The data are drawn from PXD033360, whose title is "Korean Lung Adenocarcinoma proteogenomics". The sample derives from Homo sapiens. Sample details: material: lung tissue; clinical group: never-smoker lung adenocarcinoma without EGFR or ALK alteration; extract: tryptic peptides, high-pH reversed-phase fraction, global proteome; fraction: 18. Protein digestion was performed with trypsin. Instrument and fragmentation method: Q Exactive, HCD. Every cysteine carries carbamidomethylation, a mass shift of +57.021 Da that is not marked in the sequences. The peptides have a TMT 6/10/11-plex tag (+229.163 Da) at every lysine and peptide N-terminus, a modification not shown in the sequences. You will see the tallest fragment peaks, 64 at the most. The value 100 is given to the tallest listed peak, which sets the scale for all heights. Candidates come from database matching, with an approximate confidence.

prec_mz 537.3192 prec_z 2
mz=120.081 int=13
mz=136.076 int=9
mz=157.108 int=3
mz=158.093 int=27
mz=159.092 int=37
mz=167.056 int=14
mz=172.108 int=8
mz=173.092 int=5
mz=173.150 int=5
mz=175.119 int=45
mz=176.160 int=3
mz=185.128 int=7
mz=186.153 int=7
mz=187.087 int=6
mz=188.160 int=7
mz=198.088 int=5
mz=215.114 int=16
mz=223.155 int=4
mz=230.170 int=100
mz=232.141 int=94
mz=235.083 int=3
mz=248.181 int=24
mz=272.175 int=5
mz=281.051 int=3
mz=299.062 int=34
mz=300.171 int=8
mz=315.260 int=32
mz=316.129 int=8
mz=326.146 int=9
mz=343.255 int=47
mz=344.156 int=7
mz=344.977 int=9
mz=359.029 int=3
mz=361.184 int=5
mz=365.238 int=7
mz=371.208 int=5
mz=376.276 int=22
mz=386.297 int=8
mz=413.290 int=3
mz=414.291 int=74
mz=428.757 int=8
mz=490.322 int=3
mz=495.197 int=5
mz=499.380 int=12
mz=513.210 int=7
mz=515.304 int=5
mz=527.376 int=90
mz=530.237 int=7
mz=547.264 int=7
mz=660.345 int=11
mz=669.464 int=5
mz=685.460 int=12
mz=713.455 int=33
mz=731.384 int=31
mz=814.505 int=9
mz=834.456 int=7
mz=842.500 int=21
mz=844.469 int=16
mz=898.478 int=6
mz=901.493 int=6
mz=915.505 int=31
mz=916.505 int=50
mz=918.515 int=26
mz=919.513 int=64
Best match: LALWEGR
ID confidence: 0.99
Modified residues: only the fixed ones
Chemical formula: C47[13C]4H81N12[15N]O12
Mass error: +0.6 ppm
Bond coverage: 6 of 6
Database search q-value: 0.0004
Species: Homo sapiens
Neutral mass: 1072.624 Da
Interpreted peaks:
  175.119 y1
  232.141 y2
  361.184 y3
  547.264 y4
  660.345 y5
  731.384 y6
  343.255 b1
  414.291 b2
  527.376 b3
  713.455 b4
  842.500 b5
  157.108 y1-H2O
  158.093 y1-NH3
  215.114 y2-NH3
  344.156 y3-NH3
  530.237 y4-NH3
  315.260 a1
  386.297 a2
  499.380 a3
  685.460 a4
  814.505 a5
  185.128 internal AL
  272.175 internal LW-CO
  300.171 internal LW
  316.129 internal WE
  371.208 internal ALW
  159.092 immonium W
  230.170 whole tag